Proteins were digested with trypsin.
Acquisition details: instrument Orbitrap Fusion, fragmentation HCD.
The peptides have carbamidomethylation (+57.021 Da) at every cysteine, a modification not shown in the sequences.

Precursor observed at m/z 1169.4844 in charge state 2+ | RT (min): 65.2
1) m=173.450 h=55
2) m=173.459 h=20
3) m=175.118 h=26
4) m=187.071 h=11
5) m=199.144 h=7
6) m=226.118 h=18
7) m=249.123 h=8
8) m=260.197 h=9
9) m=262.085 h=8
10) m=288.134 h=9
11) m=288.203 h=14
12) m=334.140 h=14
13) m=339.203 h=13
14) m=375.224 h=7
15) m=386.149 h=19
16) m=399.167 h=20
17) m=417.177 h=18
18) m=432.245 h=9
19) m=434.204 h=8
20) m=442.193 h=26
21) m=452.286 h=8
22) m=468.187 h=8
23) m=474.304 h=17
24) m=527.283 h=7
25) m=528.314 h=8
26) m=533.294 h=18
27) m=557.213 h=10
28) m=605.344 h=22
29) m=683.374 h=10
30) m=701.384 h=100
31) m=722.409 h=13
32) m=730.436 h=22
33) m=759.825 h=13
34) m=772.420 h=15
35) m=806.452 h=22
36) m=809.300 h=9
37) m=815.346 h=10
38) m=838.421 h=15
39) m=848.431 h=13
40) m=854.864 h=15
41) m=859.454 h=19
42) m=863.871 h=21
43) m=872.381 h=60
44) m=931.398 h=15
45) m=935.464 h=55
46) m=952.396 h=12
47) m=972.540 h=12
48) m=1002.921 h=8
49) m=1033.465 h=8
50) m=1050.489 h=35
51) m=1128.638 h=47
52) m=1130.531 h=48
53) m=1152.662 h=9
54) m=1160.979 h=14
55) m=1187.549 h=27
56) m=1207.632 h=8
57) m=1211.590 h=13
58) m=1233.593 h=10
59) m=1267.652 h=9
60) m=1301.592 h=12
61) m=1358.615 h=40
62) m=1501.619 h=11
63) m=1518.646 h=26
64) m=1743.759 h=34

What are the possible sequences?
{"EGFTCPQCGNHDSNEMSVIR": "firm"}

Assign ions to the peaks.
ion	m/z
y1	175.118
b2	187.071
int PQ	226.118
int FT	249.123
int TC	262.085
y2	288.203
b3	334.140
int CPQ	386.149
b4-H2O	417.177
y4	474.304
int PQCGN	557.213
y5	605.344
y13++	759.825
y14-NH3++	815.346
y7	848.431
y15-NH3++	863.871
y15++	872.381
y8	935.464
y16++	952.396
y17++	1002.921
y9-NH3	1033.465
y9	1050.489
prec-NH3++	1160.979
y10	1187.549
y11	1301.592
y12	1358.615
y13-NH3	1501.619
y13	1518.646
y15	1743.759

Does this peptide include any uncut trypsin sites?
No missed sites.

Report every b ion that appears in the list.
b2 and b3.

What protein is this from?
Anaerobic ribonucleoside-triphosphate reductase (nrdD, D5RA83), residues 680 to 699.